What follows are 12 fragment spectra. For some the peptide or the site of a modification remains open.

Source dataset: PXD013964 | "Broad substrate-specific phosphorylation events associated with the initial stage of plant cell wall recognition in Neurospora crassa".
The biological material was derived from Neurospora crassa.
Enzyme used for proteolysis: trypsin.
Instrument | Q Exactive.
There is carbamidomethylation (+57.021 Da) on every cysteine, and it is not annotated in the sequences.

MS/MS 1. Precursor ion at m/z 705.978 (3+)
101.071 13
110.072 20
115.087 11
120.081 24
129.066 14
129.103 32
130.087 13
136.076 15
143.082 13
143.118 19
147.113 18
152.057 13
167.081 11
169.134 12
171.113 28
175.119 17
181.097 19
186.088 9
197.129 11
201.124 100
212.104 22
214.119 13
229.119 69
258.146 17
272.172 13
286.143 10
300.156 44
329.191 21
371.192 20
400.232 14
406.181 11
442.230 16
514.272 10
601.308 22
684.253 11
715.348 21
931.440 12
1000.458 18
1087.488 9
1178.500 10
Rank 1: DLAAAVEGLSCS(+79.97)FNSNAGPR, 0.90 / DLAAAVEGLS(+79.97)CSFNSNAGPR, 0.05
These differ only in where the modification sits.
Theoretical neutral mass: 2114.9092 Da | Species: Neurospora crassa | Precursor neutral mass: 2114.912 Da | Residues the ladder does not order: D1-L2, V6-F13
Fragment matches for the leading candidate: y1 (175.119), y2 (272.172), y3 (329.191), y4 (400.232), y5 (514.272), y6 (601.308), y7 (715.348), b2 (229.119), b3 (300.156), b4 (371.192), b5 (442.230), y9-H3PO4 (931.440), y11-H3PO4 (1178.500), a2 (201.124), int. AG-CO (101.071), int. AA-CO (115.087), int. AG (129.066), int. AA (143.082), int. AV-CO (143.118), int. AV (171.113), int. NA (186.088), int. AAA (214.119), int. GLS (258.146), imm. F (120.081)

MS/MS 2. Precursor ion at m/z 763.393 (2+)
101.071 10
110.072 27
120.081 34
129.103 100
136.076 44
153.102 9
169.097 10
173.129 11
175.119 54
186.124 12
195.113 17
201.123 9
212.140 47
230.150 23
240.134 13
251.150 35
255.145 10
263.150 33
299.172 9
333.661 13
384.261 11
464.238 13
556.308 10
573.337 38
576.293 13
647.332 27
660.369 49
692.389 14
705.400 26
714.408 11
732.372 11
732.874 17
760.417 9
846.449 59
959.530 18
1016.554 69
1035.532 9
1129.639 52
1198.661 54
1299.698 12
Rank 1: KTS(+79.97)IGLWSPTSLR, 0.99
Theoretical neutral mass: 1524.7701 Da | Species: Neurospora crassa | Precursor neutral mass: 1524.771 Da | Residues the ladder does not order: K1-T2, P9-L12
Fragment matches: y1 (175.119), y5 (573.337), y6 (660.369), y7 (846.449), y8 (959.530), y9 (1016.554), y10 (1129.639), b2 (230.150), y5-NH3 (556.308), y11-H3PO4 (1198.661), y12-H3PO4 (1299.698), b2-H2O (212.140), b3-H3PO4 (299.172), precursor-H3PO4^2 (714.408), int. SL-CO (173.129), int. SL (201.123)

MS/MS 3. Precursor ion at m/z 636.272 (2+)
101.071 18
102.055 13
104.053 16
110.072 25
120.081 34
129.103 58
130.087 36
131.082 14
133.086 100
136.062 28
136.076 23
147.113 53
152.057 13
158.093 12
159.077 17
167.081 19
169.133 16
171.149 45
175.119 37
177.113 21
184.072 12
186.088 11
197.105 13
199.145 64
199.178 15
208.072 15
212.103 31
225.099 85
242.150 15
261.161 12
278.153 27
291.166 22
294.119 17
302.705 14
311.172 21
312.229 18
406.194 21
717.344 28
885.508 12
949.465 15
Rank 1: SHS(+79.97)SSVSELMK, 0.70 / SHSS(+79.97)SVSELMK, 0.10 / SHSSS(+79.97)VSELMK, 0.05 / something else, 0.15
These differ only in where the modification sits.
Species: Neurospora crassa | Precursor neutral mass: 1270.529 Da
Fragment matches for the leading candidate: y1 (147.113), y2 (278.153), b2 (225.099), y1-H2O (129.103), y1-NH3 (130.087), y9-H3PO4 (949.465), b3-H3PO4 (294.119), a2 (197.105), imm. E (102.055), imm. M (104.053), imm. H (110.072)

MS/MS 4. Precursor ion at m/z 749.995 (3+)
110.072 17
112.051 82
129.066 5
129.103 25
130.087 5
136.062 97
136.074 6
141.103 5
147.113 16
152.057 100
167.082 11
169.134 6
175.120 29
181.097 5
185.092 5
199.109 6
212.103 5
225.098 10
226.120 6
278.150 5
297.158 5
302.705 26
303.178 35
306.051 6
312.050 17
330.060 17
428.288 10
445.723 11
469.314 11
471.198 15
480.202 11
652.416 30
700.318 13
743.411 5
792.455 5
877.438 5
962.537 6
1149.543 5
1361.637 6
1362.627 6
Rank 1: HSPHASDASS(+79.97)VTTPPTS(+79.97)PIAK, 0.20 / HSPHAS(+79.97)DASSVTTPPTS(+79.97)PIAK, 0.15 / HSPHASDAS(+79.97)SVTTPPTS(+79.97)PIAK, 0.15 / HSPHASDASSVTT(+79.97)PPTS(+79.97)PIAK, 0.10 / something else, 0.40
These differ only in where the modification sits.
Precursor neutral mass: 2246.963 Da
Fragment matches for the leading candidate: y1 (147.113), y4 (428.288), y8^2 (445.723), b2 (225.098), y1-H2O (129.103), y1-NH3 (130.087), y8-H3PO4 (792.455), b10-H3PO4^2 (480.202), imm. H (110.072)

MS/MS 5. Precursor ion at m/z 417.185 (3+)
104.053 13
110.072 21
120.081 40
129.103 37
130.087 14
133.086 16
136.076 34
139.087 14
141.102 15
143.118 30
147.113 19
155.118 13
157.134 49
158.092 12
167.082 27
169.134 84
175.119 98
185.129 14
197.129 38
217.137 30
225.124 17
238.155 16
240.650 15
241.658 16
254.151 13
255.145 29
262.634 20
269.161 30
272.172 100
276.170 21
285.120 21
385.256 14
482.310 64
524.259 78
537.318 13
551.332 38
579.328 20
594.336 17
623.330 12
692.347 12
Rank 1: LMSQS(+79.97)VPHDR, 0.65 / LMS(+79.97)QSVPHDR, 0.25
These differ only in where the modification sits.
Species: Neurospora crassa | Precursor neutral mass: 1248.533 Da
Fragment matches for the leading candidate: y1 (175.119), y4 (524.259), y4^2 (262.634), y5 (623.330), y1-NH3 (158.092), y6-H3PO4 (692.347), a2 (217.137), imm. M (104.053), imm. H (110.072)

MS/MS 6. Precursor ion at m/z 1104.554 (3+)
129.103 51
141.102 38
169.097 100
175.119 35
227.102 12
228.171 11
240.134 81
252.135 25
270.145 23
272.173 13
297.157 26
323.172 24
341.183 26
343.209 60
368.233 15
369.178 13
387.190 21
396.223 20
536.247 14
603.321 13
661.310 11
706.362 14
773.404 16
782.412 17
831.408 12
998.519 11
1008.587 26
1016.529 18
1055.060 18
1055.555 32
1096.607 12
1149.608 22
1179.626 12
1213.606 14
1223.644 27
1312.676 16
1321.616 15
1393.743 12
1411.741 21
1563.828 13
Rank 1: VKTEPSTTATPAAGVPAAPATAPAVKDEATS(+79.97)PAR, 0.85 / VKTEPSTTATPAAGVPAAPATAPAVKDEAT(+79.97)SPAR, 0.05
These differ only in where the modification sits.
Theoretical neutral mass: 3310.6446 Da | Species: Neurospora crassa | Precursor neutral mass: 3310.640 Da | Residues the ladder does not order: V1-K2, T3-T10, P11-G14, P16-A22, P23-S31, P32-A33
Fragment matches for the leading candidate: y1 (175.119), y3 (343.209), y12 (1321.616), y12^2 (661.310), b2 (228.171), b10 (1016.529), b14 (1312.676), b15 (1411.741), y10-H3PO4 (1055.555), y12-H3PO4 (1223.644), y16-H3PO4 (1563.828), y16-H3PO4^2 (782.412), b10-H2O (998.519), b15-H2O (1393.743), int. PAA (240.134), int. ATP-H2O (252.135), int. ATP (270.145), int. PAAG (297.157), int. ATPA (341.183), int. PSTT (387.190), int. PAAGV (396.223)

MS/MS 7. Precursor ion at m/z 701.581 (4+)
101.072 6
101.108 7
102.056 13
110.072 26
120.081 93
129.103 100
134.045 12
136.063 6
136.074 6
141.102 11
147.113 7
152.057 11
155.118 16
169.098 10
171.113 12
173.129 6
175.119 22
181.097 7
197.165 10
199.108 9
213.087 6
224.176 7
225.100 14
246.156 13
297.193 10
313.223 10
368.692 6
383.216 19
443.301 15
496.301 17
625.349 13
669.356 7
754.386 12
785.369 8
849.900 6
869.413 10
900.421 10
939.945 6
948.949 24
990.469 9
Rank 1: KIAPTNTT(+79.97)PTEGRGPAFDDEELHAR, 0.90
Theoretical neutral mass: 2802.2974 Da | Species: Neurospora crassa | Precursor neutral mass: 2802.295 Da | Residues the ladder does not order: K1-A3, P4-T8, G12-D18
Fragment matches: y1 (175.119), y2 (246.156), y3 (383.216), y4 (496.301), y5 (625.349), y6 (754.386), y7 (869.413), y14^2 (785.369), y15^2 (849.900), y16^2 (900.421), y17^2 (948.949), b3 (313.223), y6-H2O^2 (368.692), y17-H2O^2 (939.945), y18-H3PO4^2 (990.469), b2-H2O (224.176), a1 (101.108), int. AP-CO (141.102), int. AP (169.098), int. PT-CO (171.113), int. PT-H2O (181.097), int. PT (199.108), imm. E (102.056), imm. H (110.072), imm. F (120.081)

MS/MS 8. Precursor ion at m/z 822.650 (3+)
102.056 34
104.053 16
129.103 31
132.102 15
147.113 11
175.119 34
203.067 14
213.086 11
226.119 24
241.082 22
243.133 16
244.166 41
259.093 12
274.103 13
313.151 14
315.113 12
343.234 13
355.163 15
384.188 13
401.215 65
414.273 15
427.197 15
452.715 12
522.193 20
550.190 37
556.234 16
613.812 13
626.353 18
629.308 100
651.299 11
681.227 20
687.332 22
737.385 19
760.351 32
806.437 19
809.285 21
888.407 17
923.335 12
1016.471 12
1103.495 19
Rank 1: (-17.03)-QEDGHMQNGTEEENVNS(+79.97)DKEL, 0.85 / something else, 0.15
Theoretical neutral mass: 2464.9326 Da | Species: Neurospora crassa | Precursor neutral mass: 2464.928 Da | Residues the ladder does not order: Q1-E2, D3-H5, G9-E20
Fragment matches: y1 (132.102), b2 (241.082), b5 (550.190), b6 (681.227), b7 (809.285), b8 (923.335), y2-H2O (243.133), y6-H3PO4 (687.332), a2 (213.086), a5 (522.193), imm. E (102.056), imm. M (104.053)

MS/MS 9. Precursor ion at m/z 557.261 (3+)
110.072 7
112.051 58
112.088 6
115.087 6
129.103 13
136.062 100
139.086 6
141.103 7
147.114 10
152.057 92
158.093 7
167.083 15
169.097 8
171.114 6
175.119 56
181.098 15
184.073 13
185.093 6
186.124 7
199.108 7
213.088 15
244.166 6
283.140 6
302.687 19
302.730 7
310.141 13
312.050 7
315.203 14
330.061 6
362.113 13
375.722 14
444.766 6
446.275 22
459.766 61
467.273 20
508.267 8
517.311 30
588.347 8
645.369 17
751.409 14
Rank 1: ARGS(+79.97)ISNDGSGAATGIR, 0.65 / ARGSIS(+79.97)NDGSGAATGIR, 0.15 / ARGSISNDGS(+79.97)GAATGIR, 0.10
These differ only in where the modification sits.
Species: Neurospora crassa | Precursor neutral mass: 1668.761 Da
Fragment matches for the leading candidate: y1 (175.119), y4 (446.275), y5 (517.311), y6 (588.347), y7 (645.369), y1-NH3 (158.093), b5-H3PO4 (467.273), imm. R-NH3 (112.088)

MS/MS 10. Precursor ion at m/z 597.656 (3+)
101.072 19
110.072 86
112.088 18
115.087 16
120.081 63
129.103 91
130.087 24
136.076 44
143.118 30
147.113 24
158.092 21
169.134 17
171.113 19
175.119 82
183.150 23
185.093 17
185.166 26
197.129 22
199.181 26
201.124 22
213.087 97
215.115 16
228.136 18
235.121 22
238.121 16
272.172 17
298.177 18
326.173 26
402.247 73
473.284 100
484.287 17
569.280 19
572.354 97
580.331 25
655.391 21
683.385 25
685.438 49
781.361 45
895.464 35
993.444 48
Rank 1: SRSLS(+79.97)GLPDILVAGIGR, 0.40 / SRS(+79.97)LSGLPDILVAGIGR, 0.25 / S(+79.97)RSLSGLPDILVAGIGR, 0.20
These differ only in where the modification sits.
Species: Neurospora crassa | Precursor neutral mass: 1789.946 Da
Fragment matches for the leading candidate: y1 (175.119), y4 (402.247), y5 (473.284), y6 (572.354), y7 (685.438), b7 (781.361), b9 (993.444), y1-NH3 (158.092), y2-NH3 (215.115), b7-H3PO4 (683.385), b9-H3PO4 (895.464), int. GL-CO (143.118), int. GL (171.113), int. PD-CO (185.093), int. SL (201.124), int. PD (213.087), int. VAG (228.136), int. LPD (326.173), imm. R-NH3 (112.088)

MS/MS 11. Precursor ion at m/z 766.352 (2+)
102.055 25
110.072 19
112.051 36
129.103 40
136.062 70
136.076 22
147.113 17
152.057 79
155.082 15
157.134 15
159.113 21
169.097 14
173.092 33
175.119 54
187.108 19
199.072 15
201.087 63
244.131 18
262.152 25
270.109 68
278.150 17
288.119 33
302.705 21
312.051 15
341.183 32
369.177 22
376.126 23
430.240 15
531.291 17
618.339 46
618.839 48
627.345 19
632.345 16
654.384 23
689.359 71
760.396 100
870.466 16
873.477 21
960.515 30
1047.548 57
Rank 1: AESVSSIAGTTVS(+79.97)SR, 0.80 / AESVSSIAGTTVSS(+79.97)R, 0.15 / AESVSSIAGTT(+79.97)VSSR, 0.05
These differ only in where the modification sits.
Species: Neurospora crassa | Precursor neutral mass: 1530.689 Da
Fragment matches for the leading candidate: y1 (175.119), y2 (262.152), b2 (201.087), b3 (288.119), y4-H3PO4 (430.240), y5-H3PO4 (531.291), y6-H3PO4 (632.345), y7-H3PO4 (689.359), y8-H3PO4 (760.396), y9-H3PO4 (873.477), y10-H3PO4 (960.515), y11-H3PO4 (1047.548), b3-H2O (270.109), b4-H2O (369.177), a2 (173.092), int. SV-CO (159.113), int. SV-H2O (169.097), int. SV (187.108), imm. E (102.055)

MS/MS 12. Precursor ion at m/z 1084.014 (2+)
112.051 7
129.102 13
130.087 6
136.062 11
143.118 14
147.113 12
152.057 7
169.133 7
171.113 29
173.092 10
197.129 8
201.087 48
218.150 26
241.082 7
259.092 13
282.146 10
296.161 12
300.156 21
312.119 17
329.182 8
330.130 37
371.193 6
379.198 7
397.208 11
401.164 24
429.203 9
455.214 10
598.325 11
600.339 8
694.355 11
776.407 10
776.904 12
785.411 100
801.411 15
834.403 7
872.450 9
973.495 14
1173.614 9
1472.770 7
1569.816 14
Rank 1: VAEEAPPTTSLTASNAS(+79.97)LEAK, 0.90 / VAEEAPPTTSLTAS(+79.97)NASLEAK, 0.10
These differ only in where the modification sits.
Theoretical neutral mass: 2166.0093 Da | Species: Neurospora crassa | Precursor neutral mass: 2166.013 Da | Residues the ladder does not order: V1-A2, P6-E19
Fragment matches for the leading candidate: y1 (147.113), y2 (218.150), y16^2 (834.403), b2 (171.113), b3 (300.156), b4 (429.203), y1-H2O (129.102), y1-NH3 (130.087), y3-H2O (329.182), y6-H3PO4 (600.339), y8-H3PO4 (801.411), y9-H3PO4 (872.450), y10-H3PO4 (973.495), y12-H3PO4 (1173.614), y15-H3PO4 (1472.770), y16-H3PO4 (1569.816), y16-H3PO4^2 (785.411), b3-H2O (282.146), a2 (143.118), int. TA (173.092), int. AE (201.087), int. EE-H2O (241.082), int. EE (259.092), int. PPT (296.161), int. AEE-H2O (312.119), int. AEE (330.130), int. PPTT (397.208), int. AEEA (401.164)